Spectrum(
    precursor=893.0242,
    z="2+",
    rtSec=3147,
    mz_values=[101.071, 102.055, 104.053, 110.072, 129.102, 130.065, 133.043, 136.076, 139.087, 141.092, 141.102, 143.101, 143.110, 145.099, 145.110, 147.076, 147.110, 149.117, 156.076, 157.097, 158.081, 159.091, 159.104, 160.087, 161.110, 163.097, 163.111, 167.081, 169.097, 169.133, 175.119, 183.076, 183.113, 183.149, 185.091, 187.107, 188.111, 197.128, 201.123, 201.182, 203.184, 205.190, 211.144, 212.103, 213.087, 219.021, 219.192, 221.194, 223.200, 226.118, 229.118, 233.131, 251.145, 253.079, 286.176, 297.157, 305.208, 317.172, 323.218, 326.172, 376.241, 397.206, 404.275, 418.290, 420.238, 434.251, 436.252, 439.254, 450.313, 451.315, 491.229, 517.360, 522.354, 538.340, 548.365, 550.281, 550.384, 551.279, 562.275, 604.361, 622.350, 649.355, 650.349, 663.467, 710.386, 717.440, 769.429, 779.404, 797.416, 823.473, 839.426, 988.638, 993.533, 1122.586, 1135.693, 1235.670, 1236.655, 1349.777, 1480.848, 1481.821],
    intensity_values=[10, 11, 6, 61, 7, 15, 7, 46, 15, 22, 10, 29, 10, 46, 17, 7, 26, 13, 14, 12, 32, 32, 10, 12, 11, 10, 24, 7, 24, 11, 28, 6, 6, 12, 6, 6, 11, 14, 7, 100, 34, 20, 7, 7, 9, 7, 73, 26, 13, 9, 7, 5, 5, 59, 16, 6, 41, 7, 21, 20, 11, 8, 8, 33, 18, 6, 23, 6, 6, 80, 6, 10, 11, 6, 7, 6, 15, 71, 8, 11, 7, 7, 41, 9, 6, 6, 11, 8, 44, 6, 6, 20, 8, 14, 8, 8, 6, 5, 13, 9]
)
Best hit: (+304.21)-MDVFPVEIVK(+304.21)
Match confidence: very high
Modifications: an iTRAQ 8-plex tag on the N-terminus and an iTRAQ 8-plex tag on K10 | Chemical formula: C69[13C]14H137N17[15N]2O21S | Mass error: -1.6 ppm | Bonds covered: 8 of 9 | Protein match: Neurabin-1 (C7M84_007088, A0A3R7QCF4) | Location: 724-733 | Species: Penaeus vannamei
Annotated peaks: 102.055 immonium E, 104.053 immonium M, 326.172 internal PVE, 436.252 b1, 439.254 internal PVEI, 451.315 y1, 550.384 y2, 551.279 b2, 622.350 a3, 650.349 b3, 663.467 y3, 779.404 b4-H2O, 797.416 b4, 988.638 y6, 993.533 b6, 1122.586 b7, 1135.693 y7, 1235.670 b8, 1349.777 y9

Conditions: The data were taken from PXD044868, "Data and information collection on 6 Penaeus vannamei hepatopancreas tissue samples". Sample source (organism): Penaeus vannamei. Sample conditions: material: hepatopancreas; treatment: white spot syndrome virus infection; time: 12 h post infection. The proteins underwent trypsin digestion. Mass spectrometer used: Q Exactive HF.